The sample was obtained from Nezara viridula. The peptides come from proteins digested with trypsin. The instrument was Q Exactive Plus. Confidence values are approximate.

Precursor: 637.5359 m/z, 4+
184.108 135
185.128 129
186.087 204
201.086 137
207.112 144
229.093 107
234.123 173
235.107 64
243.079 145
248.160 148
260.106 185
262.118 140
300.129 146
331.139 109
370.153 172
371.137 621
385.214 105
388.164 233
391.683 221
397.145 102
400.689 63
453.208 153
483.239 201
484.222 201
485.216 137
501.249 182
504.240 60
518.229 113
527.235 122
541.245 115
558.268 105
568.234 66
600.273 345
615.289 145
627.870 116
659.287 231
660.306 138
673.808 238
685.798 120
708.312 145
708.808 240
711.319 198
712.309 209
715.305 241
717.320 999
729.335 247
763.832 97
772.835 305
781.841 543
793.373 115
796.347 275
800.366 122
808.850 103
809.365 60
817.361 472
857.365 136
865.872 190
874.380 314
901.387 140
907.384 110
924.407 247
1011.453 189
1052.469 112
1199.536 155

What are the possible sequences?
* QMQLGGNANAESFFQQHNC[+57.0215]HTK - confident

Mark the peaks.
y2 (248.160), y3 (385.214), y5 (659.287), y6 (796.347), y7 (924.407), y8 (1052.469), y9 (1199.536), y9(2+) (600.273), y10(2+) (673.808), y11(2+) (717.320), y12(2+) (781.841), y13(2+) (817.361), y14(2+) (874.380), b2 (260.106), b3 (388.164), b4 (501.249), b5 (558.268), b6 (615.289), b7 (729.335), b8 (800.366), y3-H2O(2+) (184.108), y4-H2O (527.235), y7-NH3 (907.384), y8-NH3(2+) (518.229), y11-H2O(2+) (708.312), y11-NH3(2+) (708.808), y12-H2O(2+) (772.835), y13-NH3(2+) (808.850), y14-NH3(2+) (865.872), y15-NH3(2+) (901.387), b2-NH3 (243.079), b3-H2O (370.153), b3-NH3 (371.137), b4-H2O (483.239), b4-NH3 (484.222), b5-NH3 (541.245), b7-H2O (711.319), b7-NH3 (712.309), int NA (186.087), int AE (201.086), int SF-CO (207.112), int GGN (229.093), int SF (235.107), int NAN (300.129)

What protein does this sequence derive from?
Arf-GAP domain-containing protein (NEZAVI_LOCUS3678, A0A9P0H2N0), residues 80 to 101.

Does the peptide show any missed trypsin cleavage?
No missed sites.

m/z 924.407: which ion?
The ion y7 accounts for m/z 924.407: the last 7 residues (QHNCHTK), charge 1+.